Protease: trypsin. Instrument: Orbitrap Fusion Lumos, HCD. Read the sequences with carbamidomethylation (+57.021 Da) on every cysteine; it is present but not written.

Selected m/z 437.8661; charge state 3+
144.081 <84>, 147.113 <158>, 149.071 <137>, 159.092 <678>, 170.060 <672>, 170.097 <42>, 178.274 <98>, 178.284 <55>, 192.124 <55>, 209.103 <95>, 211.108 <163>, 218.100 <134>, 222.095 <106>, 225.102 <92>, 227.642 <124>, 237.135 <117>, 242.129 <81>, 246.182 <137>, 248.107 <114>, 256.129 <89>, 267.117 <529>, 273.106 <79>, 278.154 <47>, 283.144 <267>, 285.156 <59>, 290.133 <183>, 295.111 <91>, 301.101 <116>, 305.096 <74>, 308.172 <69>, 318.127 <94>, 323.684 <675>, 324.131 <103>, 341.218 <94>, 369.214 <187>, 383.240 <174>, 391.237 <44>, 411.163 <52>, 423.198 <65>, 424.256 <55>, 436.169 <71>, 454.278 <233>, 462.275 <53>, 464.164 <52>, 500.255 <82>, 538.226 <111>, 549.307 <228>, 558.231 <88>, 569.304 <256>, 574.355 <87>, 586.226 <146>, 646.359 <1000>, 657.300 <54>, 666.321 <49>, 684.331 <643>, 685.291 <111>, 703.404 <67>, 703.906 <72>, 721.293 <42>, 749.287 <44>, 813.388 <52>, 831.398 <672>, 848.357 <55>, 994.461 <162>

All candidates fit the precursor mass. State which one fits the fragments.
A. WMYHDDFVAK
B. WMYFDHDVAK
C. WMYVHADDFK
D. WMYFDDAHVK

The answer is D. In terms of matched b and y ions, the counts are 4 for A, 7 for B, 4 for C and 12 for D.

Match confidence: confident
Ion assignments: y(1) at 147.113, Imm-W at 159.092, y(3) 2+ at 192.124, y(4) 2+ at 227.642, y(2) at 246.182, y(5) 2+ at 285.156, a(2) at 290.133, int(AHV) at 308.172, b(2) at 318.127, int(DAH) at 324.131, y(3) at 383.240, int(DAHV) at 423.198, y(4) at 454.278, y(5) at 569.304, y(6)-H2O at 666.321, y(6) at 684.331, y(7)-H2O at 813.388, y(7) at 831.398, y(8) at 994.461